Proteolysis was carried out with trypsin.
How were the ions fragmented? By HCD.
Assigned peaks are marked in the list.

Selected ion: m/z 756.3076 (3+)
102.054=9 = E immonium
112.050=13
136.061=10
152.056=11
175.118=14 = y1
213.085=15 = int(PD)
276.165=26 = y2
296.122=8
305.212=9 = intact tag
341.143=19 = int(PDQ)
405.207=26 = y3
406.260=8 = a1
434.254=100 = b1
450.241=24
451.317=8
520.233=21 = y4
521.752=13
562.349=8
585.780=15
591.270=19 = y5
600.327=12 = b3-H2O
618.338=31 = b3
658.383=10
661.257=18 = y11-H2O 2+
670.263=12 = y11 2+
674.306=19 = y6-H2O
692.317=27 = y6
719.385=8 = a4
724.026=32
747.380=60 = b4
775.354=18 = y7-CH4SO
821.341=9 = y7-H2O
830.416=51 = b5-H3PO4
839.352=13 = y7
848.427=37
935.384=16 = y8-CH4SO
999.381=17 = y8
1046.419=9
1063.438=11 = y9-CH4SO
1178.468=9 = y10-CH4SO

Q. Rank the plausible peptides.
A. (+304.21)-EPSET(+79.97)PDQC(+57.02)M(+15.99)TADETR - 99%

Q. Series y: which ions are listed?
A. y1, y2, y3, y4, y5, y6, y7, y8 and y11.

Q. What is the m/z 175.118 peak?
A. m/z: 175.118 | Ion: y1 | Description: the last residue (R), charge 1+